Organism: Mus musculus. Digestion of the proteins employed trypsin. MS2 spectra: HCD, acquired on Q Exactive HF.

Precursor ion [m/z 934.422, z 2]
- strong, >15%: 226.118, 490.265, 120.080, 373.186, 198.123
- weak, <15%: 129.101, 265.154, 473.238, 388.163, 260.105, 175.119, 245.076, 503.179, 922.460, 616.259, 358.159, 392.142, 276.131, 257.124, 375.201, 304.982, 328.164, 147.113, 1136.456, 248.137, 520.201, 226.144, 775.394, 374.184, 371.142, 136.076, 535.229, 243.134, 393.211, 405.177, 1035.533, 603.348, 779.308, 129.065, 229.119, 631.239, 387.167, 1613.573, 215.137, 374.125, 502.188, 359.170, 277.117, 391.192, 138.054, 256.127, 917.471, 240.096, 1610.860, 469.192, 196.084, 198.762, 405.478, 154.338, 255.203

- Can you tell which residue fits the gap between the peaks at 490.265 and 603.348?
  The spacing of 113.083 matches leucine or isoleucine (L/I), whose residue mass is 113.084.

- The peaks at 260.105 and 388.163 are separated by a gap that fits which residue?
  Measured gap 128.058 versus residue mass 128.059: a match to glutamine (Q).

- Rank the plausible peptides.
  1. MQQFEDLEDEIPQFV (0.99)

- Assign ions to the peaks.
  120.08 (F immonium) | 260.11 (b2+) | 265.15 (y2+) | 358.16 (internal EDL) | 371.14 (b3-NH3+) | 373.19 (internal PQF) | 375.20 (y3-H2O+) | 387.17 (internal QFE-H2O) | 388.16 (b3+) | 392.14 (internal FED) | 393.21 (y3+) | 405.18 (internal QFE) | 473.24 (y4-NH3+) | 490.27 (y4+) | 520.20 (internal QFED) | 535.23 (b4+) | 603.35 (y5+) | 779.31 (b6+) | 1136.46 (b9+)